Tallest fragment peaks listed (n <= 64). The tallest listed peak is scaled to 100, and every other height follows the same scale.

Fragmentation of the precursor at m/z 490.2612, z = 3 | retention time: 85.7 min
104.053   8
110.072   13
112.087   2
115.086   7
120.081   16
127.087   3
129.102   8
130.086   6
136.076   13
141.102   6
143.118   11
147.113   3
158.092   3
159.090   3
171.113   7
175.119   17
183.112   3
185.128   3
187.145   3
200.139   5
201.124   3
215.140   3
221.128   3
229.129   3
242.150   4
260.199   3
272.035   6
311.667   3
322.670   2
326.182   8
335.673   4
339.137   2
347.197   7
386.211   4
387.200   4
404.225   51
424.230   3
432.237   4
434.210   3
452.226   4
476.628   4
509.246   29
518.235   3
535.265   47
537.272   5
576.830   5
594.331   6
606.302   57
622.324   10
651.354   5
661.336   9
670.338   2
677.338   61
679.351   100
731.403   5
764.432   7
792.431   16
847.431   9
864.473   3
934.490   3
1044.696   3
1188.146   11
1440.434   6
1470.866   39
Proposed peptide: HGGSLGLGLAAMGTAR
Match confidence: firm, 99%
PTMs: none | Molecular formula: C61H105N21O19S | Calculated mass: 1467.7616 Da | Share of listed intensity explained: 73% | Bond coverage: 11 of 15 | From protein: 26S proteasome non-ATPase regulatory subunit 1 (Psmd1, O88761) | Residues: 475-490 | Measured neutral mass: 1467.762 Da | Order not fixed by the main ion series: H1-S4, T14-A15
Peaks accounted for: y1 = 175.119, y3 = 347.197, y4 = 404.225, y5 = 535.265, y6 = 606.302, y7 = 677.338, y9 = 847.431, y9^2+ = 424.230, b4 = 339.137, b5 = 452.226, b6 = 509.246, b7 = 622.324, b7^2+ = 311.667, b8 = 679.351, b9 = 792.431, b10^2+ = 432.237, y1-NH3 = 158.092, y2-NH3 = 229.129, y4-H2O = 386.211, y4-NH3 = 387.200, y5-NH3 = 518.235, b5-H2O = 434.210, b8-H2O = 661.336, a7 = 594.331, a8 = 651.354, int LG-CO = 143.118, int LG = 171.113, int SL-H2O = 183.112, int LA = 185.128, int SL = 201.124, int GLA = 242.150, imm. M = 104.053, imm. H = 110.072, imm. R-NH3 = 112.087

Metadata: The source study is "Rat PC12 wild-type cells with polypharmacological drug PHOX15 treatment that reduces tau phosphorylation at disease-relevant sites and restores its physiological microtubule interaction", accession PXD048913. The sample was sourced from Rattus norvegicus. The digestion used trypsin. Source instrument: Q Exactive.